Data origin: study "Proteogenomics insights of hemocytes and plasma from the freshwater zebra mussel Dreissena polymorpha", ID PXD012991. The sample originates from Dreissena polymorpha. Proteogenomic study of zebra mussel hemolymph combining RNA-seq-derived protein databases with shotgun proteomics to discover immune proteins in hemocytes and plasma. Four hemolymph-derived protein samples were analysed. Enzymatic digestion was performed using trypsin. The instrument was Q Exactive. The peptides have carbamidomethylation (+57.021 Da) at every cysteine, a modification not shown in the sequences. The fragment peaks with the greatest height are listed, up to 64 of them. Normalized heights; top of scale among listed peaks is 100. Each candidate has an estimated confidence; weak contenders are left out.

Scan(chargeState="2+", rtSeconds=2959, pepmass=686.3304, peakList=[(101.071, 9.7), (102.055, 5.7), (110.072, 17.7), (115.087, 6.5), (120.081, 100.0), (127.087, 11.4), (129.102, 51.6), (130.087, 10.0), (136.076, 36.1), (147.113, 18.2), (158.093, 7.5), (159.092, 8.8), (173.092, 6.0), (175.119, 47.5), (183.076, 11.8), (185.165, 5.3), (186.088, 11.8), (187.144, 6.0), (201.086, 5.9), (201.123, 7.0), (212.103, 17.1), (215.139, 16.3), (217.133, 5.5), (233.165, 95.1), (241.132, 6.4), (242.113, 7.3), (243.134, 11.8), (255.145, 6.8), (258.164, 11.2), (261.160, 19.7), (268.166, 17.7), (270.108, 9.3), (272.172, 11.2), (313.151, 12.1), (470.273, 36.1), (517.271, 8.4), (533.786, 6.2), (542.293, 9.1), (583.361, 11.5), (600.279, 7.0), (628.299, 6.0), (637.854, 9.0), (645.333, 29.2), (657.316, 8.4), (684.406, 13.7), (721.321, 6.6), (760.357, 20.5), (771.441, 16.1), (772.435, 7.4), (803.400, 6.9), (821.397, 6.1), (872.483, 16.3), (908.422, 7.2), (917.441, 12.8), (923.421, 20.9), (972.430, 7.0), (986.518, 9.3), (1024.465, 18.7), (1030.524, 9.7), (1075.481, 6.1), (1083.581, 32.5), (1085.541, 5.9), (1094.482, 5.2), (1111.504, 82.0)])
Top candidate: FISTYDQLNDR
P(correct): 0.99
Close rivals: none
Modifications: none; Calculated monoisotopic mass: 1370.6466 Da; Precursor mass error: -0.3 ppm; Cleavages seen: 7 of 10; Stretches of unproven order: F1-I2, L8-D10
Assignments:
175.12,y1
517.27,y4
645.33,y5
760.36,y6
923.42,y7
1024.47,y8
1111.50,y9
261.16,b2
158.09,y1-17
628.30,y5-17
1094.48,y9-17
233.17,a2
201.12,int(IS)
101.07,Imm-Q
120.08,Imm-F
136.08,Imm-Y